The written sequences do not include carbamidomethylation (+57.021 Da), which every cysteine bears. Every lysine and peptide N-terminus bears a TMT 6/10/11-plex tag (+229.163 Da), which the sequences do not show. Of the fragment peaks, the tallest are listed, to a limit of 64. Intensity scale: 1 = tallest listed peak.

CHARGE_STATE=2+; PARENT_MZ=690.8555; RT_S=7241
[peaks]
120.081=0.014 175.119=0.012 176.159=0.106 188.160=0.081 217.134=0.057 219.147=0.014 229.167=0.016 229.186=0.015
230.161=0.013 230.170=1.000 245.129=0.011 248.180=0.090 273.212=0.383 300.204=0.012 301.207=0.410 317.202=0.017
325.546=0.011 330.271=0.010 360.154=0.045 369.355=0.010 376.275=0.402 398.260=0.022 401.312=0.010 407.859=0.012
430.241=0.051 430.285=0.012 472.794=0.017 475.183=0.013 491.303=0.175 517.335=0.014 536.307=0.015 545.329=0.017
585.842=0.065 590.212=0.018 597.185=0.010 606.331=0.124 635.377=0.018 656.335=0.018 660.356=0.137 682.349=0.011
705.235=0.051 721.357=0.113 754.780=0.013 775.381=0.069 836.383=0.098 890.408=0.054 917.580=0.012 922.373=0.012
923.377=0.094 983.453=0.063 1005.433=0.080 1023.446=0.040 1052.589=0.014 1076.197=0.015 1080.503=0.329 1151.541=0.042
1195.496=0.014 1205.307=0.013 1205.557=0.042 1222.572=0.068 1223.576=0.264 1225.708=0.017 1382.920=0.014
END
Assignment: APFDDDDK (very high)
PTMs: only the fixed ones
Theoretical neutral mass: 1379.6975 Da
Precursor mass error: -0.7 ppm
Precursor neutral mass: 1379.696 Da
Termini: one end was not made by the enzyme
Order not fixed by the main ion series: none
Fragment matches:
| m/z | ion |
|---|---|
| 120.081 | immonium F |
| 217.134 | int PF-28 |
| 230.170 | whole tag |
| 245.129 | int PF |
| 273.212 | a1 |
| 301.207 | b1 |
| 360.154 | int PFD |
| 376.275 | y1 |
| 398.260 | b2 |
| 475.183 | int PFDD |
| 491.303 | y2 |
| 517.335 | a3 |
| 545.329 | b3 |
| 590.212 | int PFDDD |
| 606.331 | y3 |
| 660.356 | b4 |
| 682.349 | precursor-17^2 |
| 705.235 | int PFDDDD |
| 721.357 | y4 |
| 775.381 | b5 |
| 836.383 | y5 |
| 890.408 | b6 |
| 983.453 | y6 |
| 1005.433 | b7 |
| 1080.503 | y7 |

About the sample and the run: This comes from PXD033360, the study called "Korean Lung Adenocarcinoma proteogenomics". In terms of species, the sample is from Homo sapiens. The sample: material: lung tissue; clinical group: never-smoker lung adenocarcinoma without EGFR or ALK alteration; extract: tryptic peptides, high-pH reversed-phase fraction, global proteome; fraction: 19. The proteins had been digested by trypsin. Mass spectrometer: Q Exactive. Fragmentation method: HCD.